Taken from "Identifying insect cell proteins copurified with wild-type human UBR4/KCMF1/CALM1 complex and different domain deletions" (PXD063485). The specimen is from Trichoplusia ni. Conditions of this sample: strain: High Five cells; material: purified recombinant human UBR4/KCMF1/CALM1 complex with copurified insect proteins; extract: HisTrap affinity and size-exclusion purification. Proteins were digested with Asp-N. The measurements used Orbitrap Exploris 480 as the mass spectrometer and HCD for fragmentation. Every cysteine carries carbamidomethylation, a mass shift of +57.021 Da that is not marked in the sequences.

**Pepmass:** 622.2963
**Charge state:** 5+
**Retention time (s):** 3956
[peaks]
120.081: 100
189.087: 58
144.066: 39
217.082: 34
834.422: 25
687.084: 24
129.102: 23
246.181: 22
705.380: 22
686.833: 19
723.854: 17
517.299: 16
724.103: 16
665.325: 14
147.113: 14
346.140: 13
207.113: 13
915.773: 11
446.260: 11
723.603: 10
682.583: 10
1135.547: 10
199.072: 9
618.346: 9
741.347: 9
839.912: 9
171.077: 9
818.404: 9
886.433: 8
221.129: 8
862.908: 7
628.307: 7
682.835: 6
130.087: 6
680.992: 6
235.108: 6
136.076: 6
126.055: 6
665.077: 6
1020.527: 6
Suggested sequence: DTFSGFGHSVHEKSQEAKDSVESTAAEVK (prob. 90%)
Modified residues: none
Precursor error: -0.9 ppm
Cleavages seen: 13 of 28
Source protein: Ankyrin-1-like isoform X1 (LOC113497879, A0A7E5VYS0)
Protein positions: 2263-2291
Taxon: Trichoplusia ni
Order taken from the database: D1-T2, F3-S4, G5-F6, G7-K13, S14-K18, S20-V21, A26-E27
What each peak is: 120.081 (imm(F)) | 129.102 (y1-H2O+) | 130.087 (y1-NH3+) | 147.113 (y1+) | 189.087 (a2+) | 199.072 (b2-H2O+) | 207.113 (int. FS-CO) | 217.082 (b2+) | 235.108 (int. FS) | 246.181 (y2+) | 346.140 (b3-H2O+) | 446.260 (y4+) | 517.299 (y5+) | 618.346 (y6+) | 705.380 (y7+) | 723.854 (y14-NH3++) | 818.404 (y23+++) | 834.422 (y8+) | 839.912 (y16++) | 886.433 (y25+++) | 1020.527 (y10+) | 1135.547 (y11+)